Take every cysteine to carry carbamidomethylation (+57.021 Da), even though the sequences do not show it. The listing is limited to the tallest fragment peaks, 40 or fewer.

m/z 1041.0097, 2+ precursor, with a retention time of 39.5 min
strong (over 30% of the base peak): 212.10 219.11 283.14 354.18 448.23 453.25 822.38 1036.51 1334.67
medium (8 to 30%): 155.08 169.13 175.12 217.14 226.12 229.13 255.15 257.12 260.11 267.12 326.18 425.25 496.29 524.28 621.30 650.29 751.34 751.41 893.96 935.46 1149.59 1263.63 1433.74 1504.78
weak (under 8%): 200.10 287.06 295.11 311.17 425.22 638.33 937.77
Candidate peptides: {"YMPGGAAVANITIATSDSWR": "high, 99%"}
Chemical formula: C91H141N25O29S
Precursor mass error: +0.0 ppm
Matched intensity: 69%
Cleavages seen: 13 of 19
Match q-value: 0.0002
Observed mass: 2080.005 Da
Order not shown by the fragments: Y1-M2, P3-A6, S16-D17, S18-W19
What each peak is: y1 (175.12), internal GAA (200.10), internal PGG (212.10), internal GGAA (257.12), a2 (267.12), internal PGGA (283.14), b2 (295.11), internal PGGAA (354.18), y3 (448.23), internal PGGAAV (453.25), y5 (650.29), y6 (751.34), y7 (822.38), y18++ (893.96), y8 (935.46), y9 (1036.51), y10 (1149.59), y11 (1263.63), y12 (1334.67), y13 (1433.74), y14 (1504.78)

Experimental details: Species sampled: Vibrio anguillarum. Protein digestion was performed with trypsin. Acquisition: HCD on Q Exactive.